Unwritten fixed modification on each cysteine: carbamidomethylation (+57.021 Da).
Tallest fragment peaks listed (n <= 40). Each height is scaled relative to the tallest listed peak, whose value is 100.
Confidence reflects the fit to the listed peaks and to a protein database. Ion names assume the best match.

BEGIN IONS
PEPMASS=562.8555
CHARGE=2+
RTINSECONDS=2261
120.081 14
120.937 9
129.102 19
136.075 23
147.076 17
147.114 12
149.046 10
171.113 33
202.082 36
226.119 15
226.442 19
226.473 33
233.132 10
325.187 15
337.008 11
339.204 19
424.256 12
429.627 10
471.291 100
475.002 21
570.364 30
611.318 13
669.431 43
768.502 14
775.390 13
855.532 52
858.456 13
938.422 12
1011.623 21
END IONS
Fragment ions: {"147.11": "y1 +K", "471.29": "y5", "570.36": "y6 +V", "669.43": "y7 +V", "768.50": "y8 +V", "855.53": "y9 +S", "1011.62": "y11 +GV", "171.11": "b2 +IG", "129.10": "y1-H2O", "339.20": "b4-H2O", "226.12": "internal-PGA", "325.19": "internal-VPGA"}
Top candidate: IGVSVVVPGAVK
Posterior probability: 0.99
Could also be: none
PTMs: none
Calculated mass: 1123.6965 Da
Mass error: -0.0 ppm
Matched intensity: 58%
Backbone bonds with an ion: 8 of 11
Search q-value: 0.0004
Order not fixed by the main ion series: P8-V11

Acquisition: The sample: organism: Mycobacterium smegmatis; material: cell lysate immunoprecipitate; treatment: anti-FLAG pull-down; time: 12 h growth. Proteolysis: trypsin. Recorded with HCD fragmentation (instrument: orbitrap).